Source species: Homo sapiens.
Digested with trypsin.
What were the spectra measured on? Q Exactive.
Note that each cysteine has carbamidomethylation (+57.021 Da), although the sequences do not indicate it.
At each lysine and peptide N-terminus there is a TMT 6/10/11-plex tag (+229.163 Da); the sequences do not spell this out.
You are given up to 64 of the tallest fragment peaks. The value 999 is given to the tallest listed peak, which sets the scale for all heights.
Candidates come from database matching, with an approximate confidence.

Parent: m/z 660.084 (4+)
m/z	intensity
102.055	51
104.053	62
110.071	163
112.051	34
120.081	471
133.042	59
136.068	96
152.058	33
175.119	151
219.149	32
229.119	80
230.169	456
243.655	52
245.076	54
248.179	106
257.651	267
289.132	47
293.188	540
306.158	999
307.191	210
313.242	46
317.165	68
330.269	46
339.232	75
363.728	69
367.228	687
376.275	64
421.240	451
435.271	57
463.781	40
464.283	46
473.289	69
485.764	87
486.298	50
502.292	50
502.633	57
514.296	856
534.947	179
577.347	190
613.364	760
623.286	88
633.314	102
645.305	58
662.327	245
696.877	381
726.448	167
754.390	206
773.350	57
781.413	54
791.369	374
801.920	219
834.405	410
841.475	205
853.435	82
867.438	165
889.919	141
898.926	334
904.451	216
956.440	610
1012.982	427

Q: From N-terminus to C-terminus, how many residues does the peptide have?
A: Its length is 17 residues.

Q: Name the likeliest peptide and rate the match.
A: HFVLDECDKMLEQLDMR (99%)

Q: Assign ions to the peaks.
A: 175.119 y1 | 306.158 y2 | 662.327 y5 | 791.369 y6 | 904.451 y7 | 696.877 y9++ | 754.390 y10++ | 834.405 y11++ | 898.926 y12++ | 956.440 y13++ | 1012.982 y14++ | 367.228 b1 | 514.296 b2 | 257.651 b2++ | 613.364 b3 | 726.448 b4 | 363.728 b4++ | 841.475 b5 | 421.240 b5++ | 485.764 b6++ | 623.286 b8++ | 801.920 b9++ | 534.947 b9+++ | 867.438 b10++ | 289.132 y2-NH3 | 645.305 y5-NH3 | 889.919 y12-H2O++ | 339.232 a1 | 486.298 a2 | 229.119 int. LD | 245.076 int. DE | 473.289 int. DK | 102.055 E immonium | 104.053 M immonium | 110.071 H immonium | 120.081 F immonium | 133.042 C(cam) immonium | 230.169 tag ion

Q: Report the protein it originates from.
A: ATP-dependent RNA helicase DDX39A (DDX39A, O00148), residues 191 to 207.

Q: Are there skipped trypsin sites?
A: Yes, 1; the enzyme did not cut after K9.

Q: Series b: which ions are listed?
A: b1, b2, b3, b4, b5, b6, b8, b9 and b10.

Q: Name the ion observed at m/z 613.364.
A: m/z 613.364 is labelled b3, which refers to the first 3 residues (HFV), charge 1+.